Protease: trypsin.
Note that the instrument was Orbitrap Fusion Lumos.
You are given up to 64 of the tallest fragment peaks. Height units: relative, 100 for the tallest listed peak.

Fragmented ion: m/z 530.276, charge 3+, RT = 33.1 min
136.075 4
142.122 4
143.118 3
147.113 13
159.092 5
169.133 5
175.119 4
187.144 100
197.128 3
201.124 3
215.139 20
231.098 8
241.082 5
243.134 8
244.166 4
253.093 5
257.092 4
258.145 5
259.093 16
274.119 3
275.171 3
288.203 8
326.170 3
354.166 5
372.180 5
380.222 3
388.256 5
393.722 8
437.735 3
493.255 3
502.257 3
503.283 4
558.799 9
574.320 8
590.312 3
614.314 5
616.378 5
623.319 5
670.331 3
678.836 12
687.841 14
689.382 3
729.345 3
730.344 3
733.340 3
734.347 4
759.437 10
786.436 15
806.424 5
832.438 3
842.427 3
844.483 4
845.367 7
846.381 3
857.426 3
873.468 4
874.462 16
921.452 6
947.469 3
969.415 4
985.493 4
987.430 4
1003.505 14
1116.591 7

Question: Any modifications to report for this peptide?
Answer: None.

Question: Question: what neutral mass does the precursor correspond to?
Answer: Subtract 1.00728 from the m/z and multiply the result by 3: 1587.806 Da.

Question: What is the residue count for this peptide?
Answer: It contains 14 residues.

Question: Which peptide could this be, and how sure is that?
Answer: TIEELEDGKADLQK 99%

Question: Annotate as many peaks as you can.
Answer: 147.11 is y1, 187.14 is a2, 197.13 is b2-18, 215.14 is b2, 231.10 is internal EE-28, 241.08 is internal EE-18, 243.13 is internal IE, 258.15 is y2-17, 259.09 is internal EE, 275.17 is y2, 326.17 is b3-18, 380.22 is y7^2, 388.26 is y3, 437.74 is y8^2, 493.26 is y9-18^2, 502.26 is y9^2, 503.28 is y4, 558.80 is y10^2, 574.32 is y5, 614.31 is y11-18^2, 623.32 is y11^2, 678.84 is y12-18^2, 687.84 is y12^2, 759.44 is y7, 874.46 is y8, 985.49 is y9-18, 1003.51 is y9, 1116.59 is y10

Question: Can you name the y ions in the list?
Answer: y1, y2, y3, y4, y5, y7, y8, y9, y10, y11 and y12.

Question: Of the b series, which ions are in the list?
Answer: b2.

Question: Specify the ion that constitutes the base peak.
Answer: The peak at m/z 187.144 is assigned to a2, which represents the first 2 residues (TI), charge 1+, minus CO.